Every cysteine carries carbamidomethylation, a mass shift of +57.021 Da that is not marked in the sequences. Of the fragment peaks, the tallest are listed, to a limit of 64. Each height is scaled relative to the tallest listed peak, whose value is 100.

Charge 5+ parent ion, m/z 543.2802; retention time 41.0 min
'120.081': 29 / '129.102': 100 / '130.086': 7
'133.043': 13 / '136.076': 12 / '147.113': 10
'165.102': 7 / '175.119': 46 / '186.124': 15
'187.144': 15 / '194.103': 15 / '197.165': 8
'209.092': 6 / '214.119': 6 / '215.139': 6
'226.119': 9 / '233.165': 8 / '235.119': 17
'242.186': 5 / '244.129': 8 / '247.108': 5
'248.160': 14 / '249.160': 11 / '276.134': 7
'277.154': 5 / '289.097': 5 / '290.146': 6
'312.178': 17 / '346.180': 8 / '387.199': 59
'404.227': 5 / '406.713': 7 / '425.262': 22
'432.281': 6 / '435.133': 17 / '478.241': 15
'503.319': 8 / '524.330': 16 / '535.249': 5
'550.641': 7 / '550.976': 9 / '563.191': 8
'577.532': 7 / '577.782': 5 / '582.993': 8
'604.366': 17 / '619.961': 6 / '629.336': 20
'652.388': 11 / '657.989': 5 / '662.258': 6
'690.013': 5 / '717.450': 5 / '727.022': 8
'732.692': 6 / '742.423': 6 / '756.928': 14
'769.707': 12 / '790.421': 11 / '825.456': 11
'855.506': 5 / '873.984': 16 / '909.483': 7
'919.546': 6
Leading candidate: KLFQECCPHSTDRVVLIGGKPDR (confident)
Monoisotopic mass: 2711.3636 Da; Cleavages seen: 11 of 22
Fragment ions:
120.081 → imm(F)
133.043 → imm(C(cam))
175.119 → y1
186.124 → b3-H2O^2+
194.103 → y3^2+
242.186 → b2
290.146 → y2
387.199 → y3
550.641 → y15^3+
550.976 → y15^3+ iso1
582.993 → y16^3+
619.961 → b15^3+
629.336 → y6
732.692 → y19^3+
742.423 → y7
756.928 → y14^2+
825.456 → y15^2+
855.506 → y8
873.984 → y16^2+

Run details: The biological source of the sample is Homo sapiens. Sample conditions: clinical group: histologically normal; time: fetal; material: liver; extract: basic reversed-phase peptide fractionation; method: basic reversed-phase fractionation, LTQ Orbitrap Elite; fraction: 35. Method used for fragmentation: HCD.